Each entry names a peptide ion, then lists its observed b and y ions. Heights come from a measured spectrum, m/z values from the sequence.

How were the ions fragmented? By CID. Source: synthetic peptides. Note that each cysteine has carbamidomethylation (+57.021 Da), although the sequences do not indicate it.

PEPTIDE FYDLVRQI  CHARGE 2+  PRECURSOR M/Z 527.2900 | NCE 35
258.169/0.1 y4++
260.160/5.2 y2+
311.139/30.6 b2+
314.711/0.1 y5++
372.224/0.4 y6++
416.262/54.0 y3+
426.166/42.6 b3+
453.756/3.8 y7++
461.743/38.7 b7++
515.330/47.6 y4+
539.250/11.2 b4+
628.414/22.8 y5+
638.318/24.7 b5+
743.441/100.0 y6+
794.420/17.5 b6+
906.504/3.8 y7+
922.478/10.9 b7+

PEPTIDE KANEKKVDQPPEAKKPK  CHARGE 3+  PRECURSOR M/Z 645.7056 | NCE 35
244.166/14.0 y2+
372.261/2.5 y3+
399.248/6.4 y7++
443.225/7.9 b4+
447.774/59.6 y8++
457.259/28.5 b8++
500.355/4.2 y4+
511.803/19.0 y9++
521.288/51.2 b9++
569.814/39.1 b10++
571.320/28.9 b5+
571.393/28.9 y5+
618.341/6.4 b11++
618.851/6.4 y11++
682.862/30.7 b12++
682.898/30.7 y12++
699.415/1.2 b6+
700.435/3.0 y6+
718.381/10.8 b13++
746.946/17.7 y13++
782.428/41.1 b14++
797.488/40.3 y7+
798.483/24.9 b7+
811.467/7.4 y14++
846.476/100.0 b15++
868.489/24.9 y15++
894.541/47.4 y8+
904.007/53.8 y16++
913.510/92.9 b8+
1022.599/5.2 y9+
1041.569/42.7 b9+
1138.621/1.2 b10+
1236.695/2.8 y11+
1435.754/1.3 b13+

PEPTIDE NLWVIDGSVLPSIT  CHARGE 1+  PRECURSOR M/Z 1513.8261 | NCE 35
513.282/2.8 b4+
530.318/1.9 y5+
626.366/4.3 b5+
629.387/0.5 y6+
716.419/1.1 y7+
741.393/1.9 b6+
773.440/3.3 y8+
798.414/5.2 b7+
885.446/6.0 b8+
888.467/3.3 y9+
984.515/34.3 b9+
1001.551/2.4 y10+
1097.599/71.9 b10+
1100.620/3.7 y11+
1194.652/4.5 b11+
1281.684/47.7 b12+
1286.699/3.7 y12+
1394.768/100.0 b13+
1399.783/3.4 y13+

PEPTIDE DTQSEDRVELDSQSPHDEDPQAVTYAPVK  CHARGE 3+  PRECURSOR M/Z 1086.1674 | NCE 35
343.234/16.1 y3+
345.140/0.9 b3+
389.229/1.9 y7++
414.271/14.1 y4+
416.675/0.8 b7++
432.173/1.5 b4+
530.731/2.7 b9++
537.303/2.6 y10++
561.215/1.6 b5+
577.334/7.2 y5+
587.273/4.9 b10++
644.786/3.2 b11++
659.338/0.7 y12++
676.242/2.5 b6+
678.382/25.5 y6+
688.302/2.1 b12++
716.851/4.9 y13++
777.451/8.5 y7+
795.848/2.4 b14++
832.343/6.4 b7+
833.907/47.3 y15++
848.488/9.5 y8+
912.903/14.1 b16++
931.412/13.5 b8+
941.453/5.6 y17++
976.546/16.2 y9+
1034.938/14.2 b18++
1042.482/29.1 y19++
1060.454/29.1 b9+
1073.599/100.0 y10+
1092.452/5.3 b19++
1099.024/0.8 y20++
1140.978/1.7 b20++
1163.545/3.8 y21++
1173.538/14.9 b10+
1188.626/19.9 y11+
1288.565/71.7 b11+
1290.060/68.3 b23++
1291.130/77.4 y23++
1317.668/8.6 y12+
1340.584/4.9 b24++
1375.597/9.1 b12+
1413.165/3.8 y25++
1422.116/2.8 b25++
1432.695/17.4 y13+
1503.656/14.1 b13+
1506.161/15.7 b27++
1520.710/0.9 y27++
1569.754/4.6 y14+
1571.234/4.3 y28++
1590.688/22.1 b14+
1666.807/4.2 y15+
1687.741/1.6 b15+
1824.799/2.4 b16+

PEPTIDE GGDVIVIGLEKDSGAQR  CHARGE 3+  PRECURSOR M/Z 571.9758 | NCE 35
175.119/0.2 y1+
216.122/0.1 y4++
230.077/5.4 b3+
259.638/1.1 y5++
303.178/0.8 y2+
317.151/0.3 y6++
329.146/13.8 b4+
374.215/1.8 y3+
381.199/2.8 y7++
431.236/5.8 y4+
442.230/12.8 b5+
445.720/2.8 y8++
502.262/6.3 y9++
518.268/5.3 y5+
530.773/21.2 y10++
541.298/16.0 b6+
541.316/16.0 b11++
587.315/10.8 y11++
598.830/5.9 b12++
633.295/11.6 y6+
636.849/31.1 y12++
642.346/4.3 b13++
654.382/10.2 b7+
670.856/2.0 b14++
693.391/100.0 y13++
706.375/0.9 b15++
711.404/3.3 b8+
742.925/15.3 y14++
761.390/0.4 y7+
770.404/1.8 b16++
800.439/8.8 y15++
824.488/1.9 b9+
828.949/0.2 y16++
890.433/0.1 y8+
953.530/1.9 b10+
1060.538/0.1 y10+
1081.625/0.3 b11+
1196.652/0.5 b12+
1283.684/0.1 b13+

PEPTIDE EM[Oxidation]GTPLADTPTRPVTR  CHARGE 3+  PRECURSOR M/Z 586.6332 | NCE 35
175.119/0.3 y1+
188.121/0.1 y3++
236.648/0.1 y4++
276.167/0.8 y2+
277.085/4.2 b2+
334.107/0.9 b3+
365.222/0.3 y6++
375.235/0.8 y3+
413.748/6.0 y7++
435.154/7.0 b4+
464.272/100.0 y8++
472.288/2.8 y4+
532.207/0.5 b5+
613.846/8.9 y11++
628.389/4.7 y5+
643.806/0.5 b12++
645.291/0.9 b6+
692.332/0.5 b13++
712.896/9.9 y13++
716.328/0.7 b7+
729.437/0.7 y6+
741.407/69.6 y14++
741.867/62.1 b14++
792.390/1.1 b15++
826.489/0.2 y7+
831.355/9.6 b8+
927.537/0.7 y8+
932.403/0.1 b9+
1042.564/0.1 y9+

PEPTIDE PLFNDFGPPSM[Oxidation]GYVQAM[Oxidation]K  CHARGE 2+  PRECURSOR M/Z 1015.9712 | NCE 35
294.148/1.7 y2+
358.213/4.5 b3+
365.185/6.0 y3+
472.255/11.4 b4+
493.244/10.8 y4+
572.262/0.9 y10++
587.282/34.1 b5+
592.312/8.4 y5+
620.789/5.7 y11++
649.299/4.2 y12++
722.834/3.6 y13++
734.351/15.6 b6+
755.376/13.6 y6+
780.347/2.1 y14++
791.372/18.1 b7+
812.397/22.3 y7+
837.369/5.6 y15++
888.425/3.3 b8+
910.903/22.6 y16++
959.432/10.2 y8+
967.445/4.5 y17++
985.478/9.7 b9+
1046.464/3.6 y9+
1072.510/3.5 b10+
1143.517/11.5 y10+
1219.545/7.4 b11+
1240.570/100.0 y11+
1276.567/55.5 b12+
1297.592/86.9 y12+
1439.630/7.7 b13+
1444.660/47.1 y13+
1538.698/25.0 b14+
1559.687/7.5 y14+
1666.757/9.8 b15+
1673.730/9.1 y15+
1737.794/6.2 b16+
1820.798/4.9 y16+
1884.829/3.9 b17+
1933.882/0.4 y17+

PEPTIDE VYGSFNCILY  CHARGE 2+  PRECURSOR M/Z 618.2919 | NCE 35
182.081/8.3 y1+
263.139/100.0 b2+
295.165/5.5 y2+
320.160/0.4 b3+
407.193/1.8 b4+
408.249/32.0 y3+
554.261/10.1 b5+
568.280/43.4 y4+
668.304/3.6 b6+
682.323/2.1 y5+
828.334/1.0 b7+
829.391/1.3 y6+
916.423/0.6 y7+
941.419/9.2 b8+
973.445/0.2 y8+
1054.503/38.7 b9+

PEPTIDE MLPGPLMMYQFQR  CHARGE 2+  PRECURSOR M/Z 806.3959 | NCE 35
245.132/0.1 b2+
303.178/0.2 y2+
342.185/0.1 b3+
399.206/0.1 b4+
450.246/0.8 y3+
496.259/1.0 b5+
502.228/0.3 y7++
558.770/0.2 y8++
578.305/1.3 y4+
607.296/1.2 y9++
609.343/0.9 b6+
635.807/0.5 y10++
684.334/100.0 y11++
740.383/2.4 b7+
741.368/1.8 y5+
871.424/0.7 b8+
872.408/1.4 y6+
1034.487/0.7 b9+
1116.533/0.1 y8+
1162.546/0.7 b10+
1213.586/1.4 y9+
1367.660/2.5 y11+
1437.673/0.5 b12+

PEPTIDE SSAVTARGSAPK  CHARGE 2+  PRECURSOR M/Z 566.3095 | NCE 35
175.071/1.9 b2+
244.166/20.3 y2+
246.108/9.7 b3+
308.182/2.8 y6++
315.203/8.4 y3+
345.177/5.2 b4+
394.225/6.6 y8++
402.235/3.1 y4+
409.212/0.9 b9++
443.759/30.8 y9++
444.730/2.2 b10++
459.256/11.0 y5+
479.277/33.7 y10++
493.257/13.4 b11++
522.793/18.0 y11++
615.357/10.8 y6+
673.363/17.2 b7+
686.394/10.0 y7+
787.442/57.3 y8+
817.416/12.5 b9+
886.510/18.8 y9+
888.453/100.0 b10+
957.548/5.8 y10+
985.506/0.9 b11+

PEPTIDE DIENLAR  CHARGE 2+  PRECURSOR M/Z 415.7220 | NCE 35
175.119/4.1 y1+
229.118/35.0 b2+
237.145/0.1 y4++
246.156/12.2 y2+
301.666/2.1 y5++
358.161/9.3 b3+
358.208/9.3 y6++
359.240/5.2 y3+
472.204/2.3 b4+
473.283/19.6 y4+
585.288/10.1 b5+
602.326/100.0 y5+
656.325/4.2 b6+
715.410/0.1 y6+

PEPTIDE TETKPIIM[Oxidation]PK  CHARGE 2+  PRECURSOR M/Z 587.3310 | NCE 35
231.098/7.7 b2+
244.166/7.5 y2+
309.188/0.5 y5++
332.145/6.2 b3+
357.715/2.0 y6++
391.201/3.6 y3+
392.234/0.4 b7++
421.762/4.8 y7++
460.240/1.9 b4+
465.752/0.5 b8++
472.286/40.7 y8++
504.285/2.7 y4+
514.278/1.0 b9++
536.807/1.4 y9++
557.293/2.4 b5+
617.369/2.0 y5+
670.377/1.5 b6+
714.422/100.0 y6+
783.461/3.4 b7+
842.517/5.9 y7+
930.496/12.0 b8+
943.565/10.1 y8+
1027.549/2.3 b9+
1072.607/0.2 y9+

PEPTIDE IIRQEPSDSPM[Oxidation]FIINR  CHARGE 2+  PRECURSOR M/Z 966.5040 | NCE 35
289.162/0.3 y2+
383.277/2.1 b3+
402.246/0.7 y3+
470.248/1.1 b8++
497.263/0.4 y8++
511.335/0.9 b4+
515.330/1.1 y4+
554.776/0.5 y9++
598.292/0.6 y10++
640.378/16.6 b5+
646.819/0.9 y11++
662.398/1.6 y5+
709.343/0.7 b12++
711.340/0.8 y12++
737.430/0.5 b6+
775.369/0.4 y13++
809.434/0.5 y6+
822.427/1.5 b14++
824.462/1.1 b7+
853.420/2.5 y14++
879.448/0.7 b15++
906.487/2.8 y7+
939.489/100.0 b8+
993.519/49.1 y8+
1026.521/3.1 b9+
1108.546/0.4 y9+
1123.574/0.3 b10+
1195.578/0.1 y10+
1270.610/0.6 b11+
1292.630/10.7 y11+
1417.678/0.5 b12+
1421.673/1.2 y12+
1530.762/0.6 b13+
1549.732/0.7 y13+
1643.846/0.5 b14+
1757.889/0.8 b15+